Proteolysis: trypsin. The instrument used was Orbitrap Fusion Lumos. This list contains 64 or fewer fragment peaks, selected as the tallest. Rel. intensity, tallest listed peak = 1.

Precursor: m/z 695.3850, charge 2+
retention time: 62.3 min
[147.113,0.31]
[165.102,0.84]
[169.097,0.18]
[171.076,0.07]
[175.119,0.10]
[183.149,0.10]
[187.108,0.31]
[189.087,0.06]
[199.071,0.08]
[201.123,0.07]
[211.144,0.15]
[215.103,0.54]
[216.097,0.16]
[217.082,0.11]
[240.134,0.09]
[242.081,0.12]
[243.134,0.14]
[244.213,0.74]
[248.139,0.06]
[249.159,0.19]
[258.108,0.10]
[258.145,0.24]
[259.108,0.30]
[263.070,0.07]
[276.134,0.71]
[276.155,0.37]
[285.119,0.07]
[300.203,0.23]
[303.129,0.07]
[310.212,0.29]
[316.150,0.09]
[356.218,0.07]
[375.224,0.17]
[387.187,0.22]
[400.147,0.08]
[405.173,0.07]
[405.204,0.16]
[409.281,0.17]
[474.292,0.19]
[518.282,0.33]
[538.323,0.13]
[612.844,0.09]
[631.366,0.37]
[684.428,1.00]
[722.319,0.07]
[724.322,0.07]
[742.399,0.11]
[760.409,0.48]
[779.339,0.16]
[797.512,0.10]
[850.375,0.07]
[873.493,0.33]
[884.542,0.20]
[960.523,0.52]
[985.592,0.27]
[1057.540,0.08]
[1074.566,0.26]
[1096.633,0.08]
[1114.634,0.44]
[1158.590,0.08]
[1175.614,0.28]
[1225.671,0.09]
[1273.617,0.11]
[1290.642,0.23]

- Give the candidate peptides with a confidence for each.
  FQETSIPIVVEK
Probability: 99%

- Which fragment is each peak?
  147.113 -> y_1, 276.155 -> y_2, 375.224 -> y_3, 474.292 -> y_4, 684.428 -> y_6, 797.512 -> y_7, 884.542 -> y_8, 985.592 -> y_9, 276.134 -> b_2, 405.173 -> b_3, 258.145 -> y_2-H2O, 1096.633 -> y_10-H2O, 1225.671 -> y_11-NH3, 612.844 -> y_11-H2O 2+, 259.108 -> b_2-NH3, 248.139 -> a_2, 310.212 -> internal PIV, 409.281 -> internal PIVV, 538.323 -> internal PIVVE
Likely also present: VDTNSLELLEEK, charge 2, m/z 695.36; its peaks: 215.103 -> b_2, 316.150 -> b_3, 518.282 -> y_4, 631.366 -> y_5, 760.409 -> y_6, 873.493 -> y_7, 960.523 -> y_8, 1074.566 -> y_9, 1175.614 -> y_10, 1290.642 -> y_11